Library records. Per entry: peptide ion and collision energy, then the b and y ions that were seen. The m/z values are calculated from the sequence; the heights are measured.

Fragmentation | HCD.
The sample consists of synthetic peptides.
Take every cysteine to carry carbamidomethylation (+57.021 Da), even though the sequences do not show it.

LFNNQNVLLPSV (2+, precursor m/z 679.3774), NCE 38
* 205.118   34 "y2"
* 302.171   100 "y3"
* 415.255   4 "y4"
* 489.246   4 "b4"
* 617.304   5 "b5"
* 731.347   6 "b6"
* 830.416   7 "b7"

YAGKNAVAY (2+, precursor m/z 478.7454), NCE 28
* 182.081   100 "y1"
* 235.108   26 "b2"
* 253.118   67 "y2"
* 303.156   2 "b6 2+"
* 352.187   2 "y3"
* 352.690   6 "b7 2+"
* 388.208   4 "b8 2+"
* 420.224   4 "b4"
* 534.267   4 "b5"
* 605.304   24 "b6"
* 665.362   2 "y6"
* 704.373   59 "b7"
* 722.383   45 "y7"
* 775.410   47 "b8"
* 793.420   29 "y8"

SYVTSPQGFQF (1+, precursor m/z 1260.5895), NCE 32
* 251.103   29 "b2"
* 294.145   12 "y2"
* 350.171   9 "b3"
* 451.219   6 "b4"
* 723.346   100 "y6"
* 810.378   10 "y7"

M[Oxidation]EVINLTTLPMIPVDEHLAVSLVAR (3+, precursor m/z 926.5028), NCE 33
* 175.119   16 "y1"
* 273.174   4 "y5 2+"
* 277.085   54 "b2"
* 376.154   100 "b3"
* 489.238   15 "b4"
* 545.341   8 "y5"
* 603.281   7 "b5"
* 605.333   6 "y11 2+"
* 703.394   61 "y13 2+"
* 715.446   13 "y7"
* 716.365   13 "b6"
* 759.936   10 "y14 2+"
* 828.530   10 "y8"
* 873.982   21 "y16 2+"
* 930.524   9 "y17 2+"
* 965.589   12 "y9"
* 1094.632   16 "y10"
* 1209.659   10 "y11"
* 1259.637   7 "b11"
* 1405.780   71 "y13"
* 1746.957   14 "y16"

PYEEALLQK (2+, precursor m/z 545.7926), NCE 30
* 147.113   38 "y1"
* 261.123   43 "b2"
* 275.171   19 "y2"
* 351.213   10 "y6 2+"
* 388.255   22 "y3"
* 390.166   21 "b3"
* 501.340   9 "y4"
* 519.209   10 "b4"
* 572.377   21 "y5"
* 590.246   18 "b5"
* 701.419   33 "y6"
* 703.330   25 "b6"
* 816.414   10 "b7"
* 830.462   100 "y7"
* 993.525   90 "y8"

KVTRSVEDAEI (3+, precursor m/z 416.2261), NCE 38
* 132.102   100 "y1"
* 228.171   2 "b2"
* 286.679   2 "b5 2+"
* 329.218   1 "b3"
* 336.214   4 "b6 2+"
* 400.735   8 "b7 2+"
* 458.248   24 "b8 2+"
* 485.319   4 "b4"
* 493.767   3 "b9 2+"
* 572.352   3 "b5"
* 671.420   3 "b6"
* 800.462   10 "b7"
* 915.489   52 "b8"
* 986.527   6 "b9"

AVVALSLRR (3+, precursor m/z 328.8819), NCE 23
* 171.113   8 "b2"
* 175.119   2 "y1"
* 266.172   1 "y4 2+"
* 270.181   1 "b3"
* 322.714   3 "y5 2+"
* 331.220   1 "y2"
* 358.232   17 "y6 2+"
* 407.767   100 "y7 2+"
* 444.304   1 "y3"
* 457.301   8 "y8 2+"
* 531.336   1 "y4"
* 541.334   1 "b6"
* 644.420   1 "y5"
* 715.457   1 "y6"

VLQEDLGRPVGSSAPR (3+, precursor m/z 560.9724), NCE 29
* 175.119   1 "y1"
* 213.160   10 "b2"
* 272.172   1 "y2"
* 341.218   3 "b3"
* 343.209   1 "y3"
* 385.711   2 "y8 2+"
* 430.241   1 "y4"
* 456.251   1 "b8 2+"
* 463.762   2 "y9 2+"
* 470.261   1 "b4"
* 492.273   21 "y10 2+"
* 504.777   1 "b9 2+"
* 517.273   1 "y5"
* 548.815   20 "y11 2+"
* 574.294   4 "y6"
* 585.288   1 "b5"
* 606.328   25 "y12 2+"
* 670.849   56 "y13 2+"
* 673.363   1 "y7"
* 698.372   1 "b6"
* 734.879   100 "y14 2+"
* 770.416   5 "y8"
* 791.421   17 "y15 2+"
* 911.495   1 "b8"

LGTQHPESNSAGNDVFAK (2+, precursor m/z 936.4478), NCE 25
* 147.113   7 "y1"
* 218.150   22 "y2"
* 365.218   30 "y3"
* 400.219   7 "b4"
* 464.287   15 "y4"
* 537.278   83 "b5"
* 634.331   10 "b6"
* 704.808   14 "b14 2+"
* 736.842   18 "y14 2+"
* 750.378   11 "y7"
* 754.342   8 "b15 2+"
* 827.876   12 "b16 2+"
* 851.395   15 "y16 2+"
* 863.395   6 "b17 2+"
* 879.906   11 "y17 2+"
* 908.447   9 "y9"
* 1022.490   12 "y10"
* 1335.618   100 "y13"
* 1408.609   17 "b14"
* 1472.676   11 "y14"
* 1507.677   13 "b15"

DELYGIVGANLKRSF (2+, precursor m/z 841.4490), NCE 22
* 166.086   4 "y1"
* 245.077   32 "b2"
* 358.161   50 "b3"
* 409.219   30 "y3"
* 521.224   15 "b4"
* 537.314   10 "y4"
* 552.830   4 "y10 2+"
* 578.246   34 "b5"
* 581.341   26 "y11 2+"
* 650.398   5 "y5"
* 662.872   55 "y12 2+"
* 691.330   43 "b6"
* 715.394   38 "b13 2+"
* 719.414   47 "y13 2+"
* 758.910   34 "b14 2+"
* 764.441   13 "y6"
* 783.936   78 "y14 2+"
* 790.398   28 "b7"
* 835.478   13 "y7"
* 892.500   100 "y8"
* 991.568   59 "y9"
* 1104.652   9 "y10"
* 1145.584   4 "b11"
* 1161.674   29 "y11"
* 1324.737   8 "y12"

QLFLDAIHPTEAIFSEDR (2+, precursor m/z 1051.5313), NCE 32
* 175.119   25 "y1"
* 242.150   19 "b2"
* 290.146   9 "y2"
* 389.218   13 "b3"
* 502.302   3 "b4"
* 506.221   4 "y4"
* 617.329   3 "b5"
* 651.310   13 "y11 2+"
* 653.289   8 "y5"
* 688.366   17 "b6"
* 743.370   6 "y13 2+"
* 766.373   3 "y6"
* 800.884   3 "y14 2+"
* 801.451   7 "b7"
* 837.410   11 "y7"
* 930.960   6 "y16 2+"
* 938.509   12 "b8"
* 966.453   6 "y8"
* 1067.500   8 "y9"
* 1164.553   100 "y10"
* 1301.612   57 "y11"
* 1414.696   11 "y12"
* 1485.733   11 "y13"
* 1600.760   9 "y14"
* 1713.844   4 "y15"
* 1860.913   3 "y16"

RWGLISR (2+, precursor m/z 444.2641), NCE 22
* 175.119   61 "y1"
* 262.151   5 "y2"
* 343.188   4 "b2"
* 513.293   15 "b4"
* 545.341   19 "y5"
* 626.377   58 "b5"
* 713.409   52 "b6"
* 731.420   100 "y6"

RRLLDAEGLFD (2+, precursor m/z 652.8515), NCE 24
* 134.045   8 "y1"
* 281.113   31 "y2"
* 327.706   34 "b5 2+"
* 426.294   5 "b3"
* 427.746   70 "b7 2+"
* 456.257   12 "b8 2+"
* 512.799   43 "b9 2+"
* 586.333   100 "b10 2+"
* 651.298   40 "y6"
* 654.405   85 "b5"